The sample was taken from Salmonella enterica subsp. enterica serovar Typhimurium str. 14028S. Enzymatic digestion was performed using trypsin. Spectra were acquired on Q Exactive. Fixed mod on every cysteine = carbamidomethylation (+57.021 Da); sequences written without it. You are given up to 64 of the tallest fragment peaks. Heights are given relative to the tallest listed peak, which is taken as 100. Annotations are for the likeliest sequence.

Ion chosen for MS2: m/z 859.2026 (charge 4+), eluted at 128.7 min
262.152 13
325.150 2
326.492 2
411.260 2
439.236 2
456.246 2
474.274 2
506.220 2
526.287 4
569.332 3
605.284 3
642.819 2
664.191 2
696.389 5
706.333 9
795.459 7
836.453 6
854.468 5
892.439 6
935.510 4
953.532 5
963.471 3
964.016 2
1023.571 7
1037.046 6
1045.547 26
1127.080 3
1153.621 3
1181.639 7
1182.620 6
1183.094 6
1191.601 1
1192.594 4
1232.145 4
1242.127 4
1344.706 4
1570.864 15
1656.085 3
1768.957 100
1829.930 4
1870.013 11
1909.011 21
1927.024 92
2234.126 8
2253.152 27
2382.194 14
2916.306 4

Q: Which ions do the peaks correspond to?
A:
262.152 y(2)
506.220 y(4)
605.284 y(5)
706.333 y(6)
892.439 y(8)
963.471 y(9)
1570.864 y(14)
836.453 y(15)²⁺
1768.957 y(16)
1870.013 y(17)
935.510 y(17)²⁺
1927.024 y(18)
964.016 y(18)²⁺
1045.547 y(19)²⁺
2253.152 y(20)
1127.080 y(20)²⁺
2382.194 y(21)
1191.601 y(21)²⁺
456.246 b(5)
569.332 b(6)
854.468 b(9)
953.532 b(10)
1181.639 b(12)
1344.706 b(13)
1909.011 y(18)-H2O
1037.046 y(19)-NH3²⁺
1183.094 y(21)-NH3²⁺
325.150 b(4)-H2O
411.260 int PSLL
526.287 int PSLLD

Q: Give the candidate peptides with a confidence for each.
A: ASPSLLDGIVVEYYGTPTPLRQLASVTVEDSR
ID confidence: 99%
Other possibilities: n/a

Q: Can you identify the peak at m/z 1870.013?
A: The annotation at m/z 1870.013 is y(17), which stands for the last 17 residues (TPTPLRQLASVTVEDSR), charge 1+.

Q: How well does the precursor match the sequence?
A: Since the calculated m/z is 859.2017, the error works out to +1.1 ppm.